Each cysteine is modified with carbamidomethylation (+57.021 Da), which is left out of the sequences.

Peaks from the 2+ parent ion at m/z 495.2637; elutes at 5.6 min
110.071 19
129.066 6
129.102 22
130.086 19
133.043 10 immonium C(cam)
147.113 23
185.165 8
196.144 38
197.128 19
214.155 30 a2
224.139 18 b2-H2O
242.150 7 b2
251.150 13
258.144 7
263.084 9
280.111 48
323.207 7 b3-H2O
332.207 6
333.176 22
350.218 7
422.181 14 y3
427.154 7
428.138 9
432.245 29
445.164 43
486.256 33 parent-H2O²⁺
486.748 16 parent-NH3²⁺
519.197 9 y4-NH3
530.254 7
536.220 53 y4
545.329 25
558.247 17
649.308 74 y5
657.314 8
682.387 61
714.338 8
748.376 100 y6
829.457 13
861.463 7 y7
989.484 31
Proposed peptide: QIVLNCSR (prob. 0.99)
Modifications: only the fixed ones | Mass error: +0.5 ppm | Intensity explained: 42% | Bond coverage: 5 of 7 | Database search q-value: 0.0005 | Order taken from the database: C6-R8
Looks chimeric with: CFHLVGEK, charge 2, m/z 495.25; its peaks: y1 147.11, y3 333.18, y4 432.25, b3 445.16, y5 545.33, b4 558.25, b5 657.31, y6 682.39, b6 714.34, y7 829.46

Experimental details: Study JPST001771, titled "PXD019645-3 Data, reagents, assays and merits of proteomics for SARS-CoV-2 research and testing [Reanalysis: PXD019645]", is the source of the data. Sample details: material: cells. Digestion was done with trypsin. Instrument used: Orbitrap Fusion Lumos.